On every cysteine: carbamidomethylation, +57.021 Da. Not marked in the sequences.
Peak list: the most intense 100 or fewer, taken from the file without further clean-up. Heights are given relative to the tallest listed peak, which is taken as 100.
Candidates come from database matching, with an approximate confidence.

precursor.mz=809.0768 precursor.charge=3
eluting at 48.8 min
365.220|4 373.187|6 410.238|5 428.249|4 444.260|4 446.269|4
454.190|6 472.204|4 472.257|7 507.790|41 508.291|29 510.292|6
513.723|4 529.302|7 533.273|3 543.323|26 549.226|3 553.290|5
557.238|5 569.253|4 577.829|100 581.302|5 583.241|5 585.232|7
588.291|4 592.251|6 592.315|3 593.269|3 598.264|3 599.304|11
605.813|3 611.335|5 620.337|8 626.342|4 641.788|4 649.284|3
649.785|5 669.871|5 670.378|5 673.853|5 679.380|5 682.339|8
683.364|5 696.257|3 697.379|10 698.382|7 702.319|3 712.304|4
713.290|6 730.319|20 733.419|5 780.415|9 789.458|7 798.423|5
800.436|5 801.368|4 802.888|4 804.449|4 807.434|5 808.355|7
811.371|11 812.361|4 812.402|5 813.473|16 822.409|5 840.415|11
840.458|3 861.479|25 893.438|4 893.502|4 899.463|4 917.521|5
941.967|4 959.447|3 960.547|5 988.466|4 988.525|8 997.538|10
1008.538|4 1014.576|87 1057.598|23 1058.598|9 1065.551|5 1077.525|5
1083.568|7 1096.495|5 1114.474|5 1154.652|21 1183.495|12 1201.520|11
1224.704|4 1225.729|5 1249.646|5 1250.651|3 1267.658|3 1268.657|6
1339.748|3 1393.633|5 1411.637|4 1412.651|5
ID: QPDNFQPSEASPIPGAFVPGLTR (0.90)
Formula: C109H165N29O34
Calculated monoisotopic mass: 2424.2074 Da
Precursor error: +0.5 ppm
Share of listed intensity explained: 37%
Bonds covered: 8 of 22
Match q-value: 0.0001
Measured neutral mass: 2424.209 Da
Ion assignments: y4 = 446.269, y5 = 543.323, y7 = 789.458, y9 = 917.521, y10 = 1014.576, y10(2+) = 507.790, y12 = 1224.704, b6 = 730.319, b10 = 1114.474, b11 = 1201.520, b13 = 1411.637, y10-17 = 997.538, y14-17(2+) = 683.364, b5-17 = 585.232, b6-18 = 712.304, b6-17 = 713.290, b11-18 = 1183.495, b13-18 = 1393.633, a6 = 702.319, PIPG internal = 365.220, FQP internal = 373.187, PSEAS internal = 472.204, PGAFV internal = 472.257, PSEASP internal = 569.253, y10(2+) iso1 = 508.291, b13 iso1 = 1412.651
Likely also present: QVSLPTATLDGPSPPVGALSSALSR (3+), giving b4 = 428.249, y6 = 620.337, y7 = 733.419, y8 = 804.449, y9 = 861.479, y10 = 960.547, y11 = 1057.598, b11 = 1083.568, y12 = 1154.652

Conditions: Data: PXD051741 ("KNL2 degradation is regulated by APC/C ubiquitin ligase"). The sample analysed here came from Arabidopsis thaliana. Sample conditions: extract: IgG bead affinity purification, in-gel tryptic digest. Enzymatic digestion was performed using trypsin. The instrument used was maXis.